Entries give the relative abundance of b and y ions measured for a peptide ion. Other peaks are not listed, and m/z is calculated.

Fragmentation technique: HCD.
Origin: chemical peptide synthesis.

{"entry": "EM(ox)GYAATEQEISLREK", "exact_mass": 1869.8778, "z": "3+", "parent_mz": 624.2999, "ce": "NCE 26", "MZ": [147.113,277.085,373.232,437.753,501.783,545.341,566.304,616.828,632.373,652.346,687.865,745.457,769.396,797.907,874.499,1002.558,1131.600,1232.648], "intensity": [0.03,0.05,0.01,0.01,0.05,0.01,0.03,0.25,0.12,0.55,0.91,0.07,0.14,1.00,0.07,0.05,0.02,0.02], "ann": ["y_1","b_2","y_6(2+)","y_7(2+)","y_8(2+)","y_4","y_9(2+)","y_10(2+)","y_5","y_11(2+)","y_12(2+)","y_6","y_13(2+)","y_14(2+)","y_7","y_8","y_9","y_10"]}

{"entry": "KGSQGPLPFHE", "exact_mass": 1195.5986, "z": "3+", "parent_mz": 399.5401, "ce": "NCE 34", "MZ": [137.081,148.060,186.124,201.111,229.622,265.124,273.156,278.148,285.119,334.690,370.192,401.214,432.188,458.236,529.241,555.289,642.325,668.373,739.377], "intensity": [0.01,0.25,0.02,0.04,0.06,0.16,0.02,0.02,0.93,0.01,0.01,0.07,0.18,1.00,0.41,0.04,0.04,0.02,0.01], "ann": ["b_3(2+)","y_1","b_2","b_4(2+)","b_5(2+)","y_4(2+)","b_3","b_6(2+)","y_2","b_7(2+)","y_6(2+)","b_4","y_3","b_5","y_4","b_6","y_5","b_7","y_6"]}

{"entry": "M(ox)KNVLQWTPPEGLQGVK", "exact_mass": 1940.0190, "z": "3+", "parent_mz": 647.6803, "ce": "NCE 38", "MZ": [147.113,246.181,276.138,303.203,365.699,390.181,414.235,431.261,462.761,489.249,544.345,601.367,602.333,730.392,730.409,827.462,833.452,916.471,924.515,1025.563], "intensity": [0.19,0.02,0.09,0.07,0.02,0.05,0.32,0.10,0.48,0.14,0.04,0.23,0.15,0.27,0.27,0.69,0.02,0.02,1.00,0.06], "ann": ["y_1","y_2","b_2","y_3","b_6(2+)","b_3","y_8(2+)","y_4","y_9(2+)","b_4","y_5","y_6","b_5","b_6","y_7","y_8","y_15(2+)","b_7","y_9","y_10"]}

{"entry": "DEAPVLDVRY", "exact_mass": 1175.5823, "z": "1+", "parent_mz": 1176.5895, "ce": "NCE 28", "MZ": [316.114,338.182,413.167,437.251,512.235,552.278,625.319,740.346,839.415,861.483,932.520,995.516,1061.563], "intensity": [0.01,0.04,0.02,1.00,0.03,0.03,0.03,0.03,0.03,0.05,0.34,0.08,0.50], "ann": ["b_3","y_2","b_4","y_3","b_5","y_4","b_6","b_7","b_8","y_7","y_8","b_9","y_9"]}

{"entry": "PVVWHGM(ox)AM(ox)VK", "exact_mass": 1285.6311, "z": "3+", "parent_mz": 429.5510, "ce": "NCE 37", "MZ": [147.113,197.128,246.181,310.171,338.682,393.217,403.188,412.200,447.718,668.311,805.370], "intensity": [1.00,0.72,0.28,0.09,0.28,0.19,0.48,0.28,0.09,0.39,0.17], "ann": ["y_1","b_2","y_2","b_5(2+)","b_6(2+)","y_3","y_7(2+)","b_7(2+)","b_8(2+)","y_6","y_7"]}

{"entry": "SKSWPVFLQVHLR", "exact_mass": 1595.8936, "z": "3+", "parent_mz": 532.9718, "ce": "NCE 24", "MZ": [175.119,213.135,216.134,262.669,288.203,293.653,303.166,326.698,343.187,383.240,416.721,425.262,456.774,473.263,489.246,524.330,537.293,554.835,586.298,647.875,652.389,685.367,691.391,711.898,832.435,912.541,945.519,1011.610,1073.578,1108.663], "intensity": [0.05,0.01,0.31,0.04,0.07,0.05,0.07,0.04,0.05,0.08,0.05,0.18,0.12,0.05,0.10,0.20,0.05,1.00,0.04,0.22,0.29,0.13,0.60,0.01,0.16,0.18,0.05,0.02,0.02,0.11], "ann": ["y_1","y_3(2+)","b_2","y_4(2+)","y_2","b_5(2+)","b_3","y_5(2+)","b_6(2+)","y_6(2+)","b_7(2+)","y_3","y_7(2+)","b_8(2+)","b_4","y_4","b_9(2+)","y_9(2+)","b_5","y_10(2+)","y_5","b_6","y_11(2+)","b_12(2+)","b_7","y_7","b_8","y_8","b_9","y_9"]}

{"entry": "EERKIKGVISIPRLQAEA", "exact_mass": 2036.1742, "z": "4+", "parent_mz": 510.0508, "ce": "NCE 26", "MZ": [219.098,290.135,380.896,418.591,470.782,502.975,527.324,540.670,541.670,543.289,570.840,583.356,607.035,627.382,650.049,656.373,784.431,874.531,910.049], "intensity": [0.02,0.01,0.01,0.01,0.05,0.02,0.09,0.03,0.01,0.01,0.32,0.41,0.87,0.21,1.00,0.12,0.07,0.02,0.01], "ann": ["y_2","y_3","b_10(3+)","b_11(3+)","b_8(2+)","b_13(3+)","b_9(2+)","b_14(3+)","y_15(3+)","b_4","b_10(2+)","b_15(3+)","b_16(3+)","b_11(2+)","b_17(3+)","b_5","y_7","b_15(2+)","b_16(2+)"]}

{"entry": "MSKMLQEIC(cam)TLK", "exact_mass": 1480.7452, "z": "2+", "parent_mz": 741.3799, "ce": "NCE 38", "MZ": [147.113,219.080,260.197,347.175,361.245,424.704,478.215,521.275,591.299,634.359,675.860,719.358,763.402,848.400,891.460,961.485,1004.544,1135.585,1263.680,1335.647,1350.712], "intensity": [0.55,0.14,0.38,0.46,0.34,0.04,0.65,1.00,0.15,0.53,0.04,0.06,0.45,0.13,0.47,0.09,0.81,0.50,0.06,0.02,0.05], "ann": ["y_1","b_2","y_2","b_3","y_3","b_7(2+)","b_4","y_4","b_5","y_5","y_11(2+)","b_6","y_6","b_7","y_7","b_8","y_8","y_9","y_10","b_11","y_11"]}

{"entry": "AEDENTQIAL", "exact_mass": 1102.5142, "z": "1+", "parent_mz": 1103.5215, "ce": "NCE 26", "MZ": [203.139,316.114,316.223,444.282,445.157,545.329,559.199,660.247,788.306,901.390,972.427], "intensity": [0.02,0.06,0.02,0.11,0.08,0.07,0.19,0.41,0.67,1.00,0.41], "ann": ["y_2","b_3","y_3","y_4","b_4","y_5","b_5","b_6","b_7","b_8","b_9"]}

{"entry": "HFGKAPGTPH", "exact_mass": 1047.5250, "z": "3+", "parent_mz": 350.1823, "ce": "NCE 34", "MZ": [156.077,206.103,235.629,253.130,254.629,271.148,285.135,319.674,342.156,348.185,354.177,382.706,398.709,411.199,470.251,508.251,541.288,579.289,796.410], "intensity": [0.55,0.01,0.03,1.00,0.48,0.16,0.55,0.01,0.09,0.01,0.04,0.01,0.01,0.15,0.06,0.11,0.02,0.02,0.01], "ann": ["y_1","y_4(2+)","b_4(2+)","y_2","y_5(2+)","b_5(2+)","b_2","b_6(2+)","b_3","b_7(2+)","y_3","y_8(2+)","b_8(2+)","y_4","b_4","y_5","b_5","y_6","b_8"]}